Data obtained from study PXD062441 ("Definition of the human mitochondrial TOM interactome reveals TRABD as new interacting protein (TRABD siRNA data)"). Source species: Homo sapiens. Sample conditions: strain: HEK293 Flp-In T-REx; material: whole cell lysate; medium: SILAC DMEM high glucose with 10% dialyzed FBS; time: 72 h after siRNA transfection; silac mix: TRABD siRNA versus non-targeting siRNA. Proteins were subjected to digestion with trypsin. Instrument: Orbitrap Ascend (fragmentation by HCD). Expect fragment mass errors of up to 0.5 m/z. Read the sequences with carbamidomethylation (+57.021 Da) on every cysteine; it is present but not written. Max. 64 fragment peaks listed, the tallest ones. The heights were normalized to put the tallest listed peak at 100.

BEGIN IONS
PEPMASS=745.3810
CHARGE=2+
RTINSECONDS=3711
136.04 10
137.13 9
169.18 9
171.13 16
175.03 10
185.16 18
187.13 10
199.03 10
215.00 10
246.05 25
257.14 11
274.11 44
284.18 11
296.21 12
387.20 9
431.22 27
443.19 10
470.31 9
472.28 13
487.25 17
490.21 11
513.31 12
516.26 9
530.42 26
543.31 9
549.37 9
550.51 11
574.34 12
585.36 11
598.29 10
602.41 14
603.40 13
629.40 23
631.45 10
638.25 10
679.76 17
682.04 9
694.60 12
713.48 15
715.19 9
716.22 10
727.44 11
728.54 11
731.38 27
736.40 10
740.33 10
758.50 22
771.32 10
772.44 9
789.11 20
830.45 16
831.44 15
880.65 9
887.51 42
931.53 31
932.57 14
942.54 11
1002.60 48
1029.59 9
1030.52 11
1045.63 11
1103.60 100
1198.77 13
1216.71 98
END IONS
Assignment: LCLTDEEVVFVR[Label:13C(6)15N(4)]
ID confidence: almost certain
Mods: a heavy SILAC label on R12
Molecular formula: C59[13C]6H106N12[15N]4O21S
Calculated mass: 1488.7522 Da
Precursor error: -3.2 ppm
Share of listed intensity explained: 47%
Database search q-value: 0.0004
Source protein: Insulin receptor substrate 4 (IRS4, O14654)
Taxon: Homo sapiens
Residues the ladder does not order: L1-C2
Annotation:
mz,ion
185.16,y1+
284.18,y2+
431.22,y3+
530.42,y4+
629.40,y5+
758.50,y6+
887.51,y7+
1002.60,y8+
1103.60,y9+
1216.71,y10+
274.11,b2+
387.20,b3+
513.31,y4-NH3+
470.31,b4-H2O+
585.36,b5-H2O+
942.54,b8-H2O+
736.40,precursor-H2O++